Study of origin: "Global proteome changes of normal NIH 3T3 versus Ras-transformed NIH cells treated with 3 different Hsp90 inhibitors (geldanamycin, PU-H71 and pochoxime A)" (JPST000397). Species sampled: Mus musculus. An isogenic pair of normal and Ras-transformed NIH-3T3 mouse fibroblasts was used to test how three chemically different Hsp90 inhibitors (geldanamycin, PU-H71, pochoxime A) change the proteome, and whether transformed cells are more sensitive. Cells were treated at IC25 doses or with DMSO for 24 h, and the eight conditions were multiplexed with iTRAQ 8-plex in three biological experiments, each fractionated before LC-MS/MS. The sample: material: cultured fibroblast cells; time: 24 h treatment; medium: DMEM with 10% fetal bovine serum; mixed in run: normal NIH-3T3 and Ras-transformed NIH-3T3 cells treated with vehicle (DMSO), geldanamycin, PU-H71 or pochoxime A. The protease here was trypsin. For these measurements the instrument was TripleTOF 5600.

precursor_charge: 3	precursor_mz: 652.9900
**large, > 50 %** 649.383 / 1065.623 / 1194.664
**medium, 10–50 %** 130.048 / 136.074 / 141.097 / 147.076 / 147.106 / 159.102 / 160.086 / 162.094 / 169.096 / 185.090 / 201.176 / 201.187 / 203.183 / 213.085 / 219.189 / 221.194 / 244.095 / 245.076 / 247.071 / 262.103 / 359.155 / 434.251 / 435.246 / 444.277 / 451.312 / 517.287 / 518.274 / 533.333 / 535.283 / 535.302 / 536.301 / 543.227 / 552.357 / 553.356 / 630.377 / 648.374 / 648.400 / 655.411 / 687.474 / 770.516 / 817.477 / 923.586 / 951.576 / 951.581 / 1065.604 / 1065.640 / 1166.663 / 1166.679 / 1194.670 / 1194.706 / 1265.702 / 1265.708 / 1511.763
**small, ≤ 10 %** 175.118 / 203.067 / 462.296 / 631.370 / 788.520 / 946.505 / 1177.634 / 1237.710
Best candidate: [+304.2054]-RIITYNEAMDSPDQ (confidence 99%)
Mods: an iTRAQ 8-plex tag on the N-terminus; Molecular formula: C76[13C]7H133N22[15N]O29S; Monoisotopic mass: 1955.9565 Da; Error: -4.3 ppm; Matched intensity: 30%; Cleavages seen: 10 of 13; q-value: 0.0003; Source protein: FMR1-interacting protein NUFIP2 (Nufip2, Q5F2E7)
Annotated peaks: 130.048 y(1)-NH3, 136.074 imm(Y), 147.076 y(1), 244.095 y(2)-H2O, 245.076 y(2)-NH3, 262.103 y(2), 359.155 y(3), 687.474 b(3), 770.516 b(4)-H2O, 788.520 b(4), 923.586 a(5), 951.581 b(5), 1065.640 b(6), 1166.679 a(7), 1177.634 b(7)-NH3, 1194.670 b(7), 1237.710 a(8), 1265.708 b(8), 1511.763 b(10)